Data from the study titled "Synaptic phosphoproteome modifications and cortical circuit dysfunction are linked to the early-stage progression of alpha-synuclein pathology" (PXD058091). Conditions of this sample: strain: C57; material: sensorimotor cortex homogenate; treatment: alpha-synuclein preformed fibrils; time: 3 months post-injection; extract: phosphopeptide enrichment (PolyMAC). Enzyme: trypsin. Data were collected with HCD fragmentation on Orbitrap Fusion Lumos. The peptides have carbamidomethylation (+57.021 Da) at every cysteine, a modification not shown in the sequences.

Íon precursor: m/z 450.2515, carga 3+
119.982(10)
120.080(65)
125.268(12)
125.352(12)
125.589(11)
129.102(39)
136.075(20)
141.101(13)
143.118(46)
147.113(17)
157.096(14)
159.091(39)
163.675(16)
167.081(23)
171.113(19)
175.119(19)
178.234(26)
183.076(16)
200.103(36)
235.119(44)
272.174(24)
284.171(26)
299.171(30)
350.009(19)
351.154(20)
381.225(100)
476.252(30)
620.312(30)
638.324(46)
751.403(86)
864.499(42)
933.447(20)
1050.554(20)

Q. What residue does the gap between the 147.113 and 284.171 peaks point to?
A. The two peaks differ by 137.058; this matches histidine (H), residue mass 137.059.

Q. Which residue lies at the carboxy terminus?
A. Residue: lysine (K).

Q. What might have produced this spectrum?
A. VAQWLIQEPHK 0.99

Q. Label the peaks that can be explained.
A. 129.102: y1-18, 143.118: a2, 147.113: y1, 159.091: imm W, 171.113: b2, 200.103: int(AQ), 235.119: int(PH), 284.171: y2, 299.171: b3, 381.225: y3, 620.312: y5-18, 638.324: y5, 751.403: y6, 864.499: y7

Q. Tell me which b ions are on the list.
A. b2 and b3.